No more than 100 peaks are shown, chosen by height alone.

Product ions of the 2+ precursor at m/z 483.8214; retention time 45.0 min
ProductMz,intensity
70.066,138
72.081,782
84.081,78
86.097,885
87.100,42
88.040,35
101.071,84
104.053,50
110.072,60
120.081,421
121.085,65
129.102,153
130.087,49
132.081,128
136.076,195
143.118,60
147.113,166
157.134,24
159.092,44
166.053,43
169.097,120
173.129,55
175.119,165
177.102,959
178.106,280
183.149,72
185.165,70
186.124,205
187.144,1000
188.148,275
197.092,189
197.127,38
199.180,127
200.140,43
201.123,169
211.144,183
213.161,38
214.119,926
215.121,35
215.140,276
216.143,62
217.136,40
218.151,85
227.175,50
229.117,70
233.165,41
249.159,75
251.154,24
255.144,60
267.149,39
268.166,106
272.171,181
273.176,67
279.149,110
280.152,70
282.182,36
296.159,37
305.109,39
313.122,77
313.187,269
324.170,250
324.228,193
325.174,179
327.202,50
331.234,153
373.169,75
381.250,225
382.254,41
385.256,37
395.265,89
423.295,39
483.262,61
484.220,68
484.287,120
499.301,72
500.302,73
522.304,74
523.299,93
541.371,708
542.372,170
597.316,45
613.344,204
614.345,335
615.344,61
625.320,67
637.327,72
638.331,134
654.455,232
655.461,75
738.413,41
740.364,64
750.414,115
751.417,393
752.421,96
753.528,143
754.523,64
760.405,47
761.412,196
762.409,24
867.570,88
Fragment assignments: 70.066 (immonium P) | 72.081 (immonium V) | 84.081 (immonium K-NH3) | 86.097 (immonium L/I) | 87.100 (immonium L/I isotope) | 129.102 (y1-H2O+) | 130.087 (y1-NH3+) | 147.113 (y1+) | 186.124 (a2+) | 197.092 (b2-NH3+) | 200.140 (y2-H2O+) | 201.123 (y2-NH3+) | 214.119 (b2+) | 215.121 (b2+ isotope) | 218.151 (y2+) | 296.159 (b3-NH3+) | 313.187 (b3+) | 324.228 (int(IPI)) | 327.202 (int(NVI)) | 331.234 (y3+) | 395.265 (int(PIIA)) | 423.295 (int(VIPI)) | 541.371 (y5+) | 542.372 (y5+ isotope) | 654.455 (y6+) | 655.461 (y6+ isotope) | 753.528 (y7+) | 867.570 (y8+)
Peptide: VNVIPIIAK
Certainty: 99%
Matched intensity: 40%; Cleavages seen: 7 of 8; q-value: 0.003; Protein match: Septin (PSYICH_LOCUS2897, A0A9P0CHW4); Taxon: Psylliodes chrysocephalus; Measured neutral mass: 965.628 Da; Order not fixed by the main ion series: P5-I6

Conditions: Origin (species): Psylliodes chrysocephalus. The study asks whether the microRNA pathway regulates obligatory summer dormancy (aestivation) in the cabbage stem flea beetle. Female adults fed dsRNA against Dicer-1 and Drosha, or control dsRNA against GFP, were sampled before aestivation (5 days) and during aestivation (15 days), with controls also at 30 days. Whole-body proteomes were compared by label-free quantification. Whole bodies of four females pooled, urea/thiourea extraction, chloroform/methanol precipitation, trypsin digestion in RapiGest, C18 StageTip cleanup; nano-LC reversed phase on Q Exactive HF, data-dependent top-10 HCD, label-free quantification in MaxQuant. Experimental condition: material: whole body, adult females (pool of 4). The proteins underwent trypsin digestion. MS/MS fragmentation: HCD.